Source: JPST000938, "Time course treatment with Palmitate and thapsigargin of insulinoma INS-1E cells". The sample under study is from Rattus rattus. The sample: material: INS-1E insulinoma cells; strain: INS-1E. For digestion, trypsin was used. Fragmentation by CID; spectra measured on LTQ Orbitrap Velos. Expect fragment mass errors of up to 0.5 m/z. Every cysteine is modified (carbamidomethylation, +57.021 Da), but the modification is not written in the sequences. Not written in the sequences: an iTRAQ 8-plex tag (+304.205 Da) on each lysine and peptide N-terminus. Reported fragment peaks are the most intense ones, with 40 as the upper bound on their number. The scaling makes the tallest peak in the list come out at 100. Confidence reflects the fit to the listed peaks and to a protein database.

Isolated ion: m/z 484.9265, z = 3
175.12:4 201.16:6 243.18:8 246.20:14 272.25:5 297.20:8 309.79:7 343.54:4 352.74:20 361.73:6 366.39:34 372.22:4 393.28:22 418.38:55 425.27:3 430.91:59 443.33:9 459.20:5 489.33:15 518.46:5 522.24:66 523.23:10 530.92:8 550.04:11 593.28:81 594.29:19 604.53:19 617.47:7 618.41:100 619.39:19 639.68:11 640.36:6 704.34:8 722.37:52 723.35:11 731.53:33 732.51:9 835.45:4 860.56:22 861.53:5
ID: IAEIEAEM(+15.99)AR, 0.99
PTMs: oxidation on M8; Chemical formula: C54[13C]7H105N16[15N]O21S; Monoisotopic mass: 1451.7597 Da; Explained intensity: 91%; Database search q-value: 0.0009; Precursor neutral mass: 1451.758 Da; Stretches of unproven order: none
Explained peaks:
b3: 618.41
y5: 593.28
y4: 522.24
b5++: 430.91
b1 or y7++: 418.38
y6: 722.37
b4++: 366.39
b4: 731.53
b5: 860.56
y3: 393.28
y6-H2O++: 352.74
b3 isotope: 619.39
y5 isotope: 594.29
b8++: 604.53
b2: 489.33
y2: 246.20
y6 isotope: 723.35
b9++: 639.68
y4 isotope: 523.23
b4 isotope: 732.51
y5++: 297.20
y6-H2O: 704.34
b7++: 530.92
y6++: 361.73
y9++: 518.46
b5 isotope: 861.53
y7: 835.45
y1: 175.12